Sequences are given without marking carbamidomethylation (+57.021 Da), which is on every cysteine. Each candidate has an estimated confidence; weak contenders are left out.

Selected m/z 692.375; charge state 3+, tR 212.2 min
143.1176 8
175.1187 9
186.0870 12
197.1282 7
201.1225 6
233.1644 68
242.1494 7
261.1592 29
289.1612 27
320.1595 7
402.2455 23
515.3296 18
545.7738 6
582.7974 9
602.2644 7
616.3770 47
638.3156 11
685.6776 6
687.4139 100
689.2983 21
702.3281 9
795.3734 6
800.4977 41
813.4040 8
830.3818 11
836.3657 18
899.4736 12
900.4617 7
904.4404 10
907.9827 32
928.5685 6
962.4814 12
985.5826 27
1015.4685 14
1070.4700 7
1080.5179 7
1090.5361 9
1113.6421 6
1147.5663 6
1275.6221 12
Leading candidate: FLN(deam)SKEELQGQIATLLGGR (probable)
Mods: deamidation on N3; Chemical formula: C91H151N25O30; Calculated mass: 2074.1059 Da; Intensity explained: 75%; Bond coverage: 11 of 18; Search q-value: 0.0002; Measured neutral mass: 2074.103 Da; Order taken from the database: F1-L2, N3-L8
Assigned peaks: y_1 at 175.1187, internal QG at 186.0870, a_2 at 233.1644, internal LQ at 242.1494, b_2 at 261.1592, y_3 at 289.1612, y_4 at 402.2455, y_5 at 515.3296, b_9 2+ at 545.7738, y_6 at 616.3770, b_11 2+ at 638.3156, y_7 at 687.4139, y_8 at 800.4977, y_17-NH3 2+ at 899.4736, y_17 2+ at 907.9827, b_8 at 962.4814, y_10 at 985.5826, b_9 at 1090.5361, y_11 at 1113.6421, b_10 at 1147.5663, b_11 at 1275.6221

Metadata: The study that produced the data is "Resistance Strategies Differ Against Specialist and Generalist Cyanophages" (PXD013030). Recorded for this sample: organism: Synechococcus; treatment: uninfected. Cleaved with trypsin. Which instrument and fragmentation? Q Exactive and HCD.